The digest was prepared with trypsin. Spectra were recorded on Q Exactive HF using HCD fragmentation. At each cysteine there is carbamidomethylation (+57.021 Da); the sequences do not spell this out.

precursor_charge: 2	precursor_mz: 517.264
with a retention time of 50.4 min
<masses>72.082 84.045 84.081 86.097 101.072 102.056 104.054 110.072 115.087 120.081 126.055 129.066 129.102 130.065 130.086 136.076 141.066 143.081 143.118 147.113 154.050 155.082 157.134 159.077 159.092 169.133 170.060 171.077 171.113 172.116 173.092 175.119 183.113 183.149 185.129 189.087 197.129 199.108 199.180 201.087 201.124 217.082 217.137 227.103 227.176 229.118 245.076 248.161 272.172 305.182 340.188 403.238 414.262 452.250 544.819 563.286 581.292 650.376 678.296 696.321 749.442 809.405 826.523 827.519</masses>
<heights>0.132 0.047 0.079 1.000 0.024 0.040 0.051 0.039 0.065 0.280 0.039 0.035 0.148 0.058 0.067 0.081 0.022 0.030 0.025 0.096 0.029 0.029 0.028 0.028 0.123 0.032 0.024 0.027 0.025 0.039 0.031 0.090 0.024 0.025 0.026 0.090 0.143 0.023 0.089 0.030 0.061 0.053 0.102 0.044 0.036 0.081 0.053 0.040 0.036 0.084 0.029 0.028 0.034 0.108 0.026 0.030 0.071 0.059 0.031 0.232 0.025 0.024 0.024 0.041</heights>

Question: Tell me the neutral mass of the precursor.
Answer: Result 1032.513 Da; calc: (m/z − 1.00728) × 2.

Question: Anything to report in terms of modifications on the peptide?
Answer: Reportable modification: yes; cyclisation to pyroglutamate on the N-terminus.

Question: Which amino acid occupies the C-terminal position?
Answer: Lysine (K)

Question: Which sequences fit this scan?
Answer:
1. (pyro)-QIIDEFGTK (confidence 0.99)

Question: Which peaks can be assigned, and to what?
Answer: 84.045 -> a1; 84.081 -> Imm-K-NH3; 86.097 -> Imm-L/I; 101.072 -> Imm-Q; 102.056 -> Imm-E; 120.081 -> Imm-F; 129.102 -> y1-H2O; 130.086 -> y1-NH3; 141.066 -> internal GT-H2O; 147.113 -> y1; 159.077 -> internal GT; 197.129 -> a2; 199.180 -> internal II-CO; 201.124 -> internal ID-CO; 217.082 -> internal DE-CO; 227.176 -> internal II; 229.118 -> internal ID; 245.076 -> internal DE; 248.161 -> y2; 305.182 -> y3; 452.250 -> y4; 563.286 -> y5-H2O; 581.292 -> y5; 696.321 -> y6; 809.405 -> y7